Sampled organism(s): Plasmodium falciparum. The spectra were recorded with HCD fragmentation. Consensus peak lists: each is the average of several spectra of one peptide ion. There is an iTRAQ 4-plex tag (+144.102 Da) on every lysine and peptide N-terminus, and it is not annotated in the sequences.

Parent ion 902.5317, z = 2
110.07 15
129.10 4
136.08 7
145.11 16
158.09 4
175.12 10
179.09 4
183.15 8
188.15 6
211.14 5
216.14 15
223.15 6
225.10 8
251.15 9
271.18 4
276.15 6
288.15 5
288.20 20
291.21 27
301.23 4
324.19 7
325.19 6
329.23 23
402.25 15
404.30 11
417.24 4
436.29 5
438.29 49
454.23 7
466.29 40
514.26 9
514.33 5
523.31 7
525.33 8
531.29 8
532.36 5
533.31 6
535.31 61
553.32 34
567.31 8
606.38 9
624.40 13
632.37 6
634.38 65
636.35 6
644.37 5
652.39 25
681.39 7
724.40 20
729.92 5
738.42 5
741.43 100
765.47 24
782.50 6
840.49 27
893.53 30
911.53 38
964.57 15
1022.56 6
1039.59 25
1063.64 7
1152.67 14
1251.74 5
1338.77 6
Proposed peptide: ALHSVLQAVPLNELR
Estimated confidence: confident, 99%
Other possibilities: none in contention
Matched intensity: 84%
Cleavages seen: 14 of 14
Residues the ladder does not order: none
Peaks accounted for:
y1 175.12
y2 288.20
y3 417.24
y4 531.29
y5 644.37
y6 741.43
y7 840.49
y8 911.53
y9 1039.59
y10 1152.67
y11 1251.74
y12 1338.77
y13 2+ 738.42
b1 216.14
b2 329.23
b3 466.29
b4 553.32
b5 652.39
b6 765.47
b7 893.53
b8 964.57
b9 1063.64
y1-NH3 158.09
y2-NH3 271.18
y4-NH3 514.26
y6-NH3 724.40
y9-NH3 1022.56
b4-H2O 535.31
b5-H2O 634.38
a1 188.15
a2 301.23
a3 438.29
a4 525.33
a5 624.40
int. PL-CO 183.15
int. PL 211.14
int. LH-CO 223.15
int. HS 225.10
int. LH 251.15
int. PLN 325.19
int. PLNE 454.23
int. PLNEL 567.31
immonium H 110.07
intact tag 145.11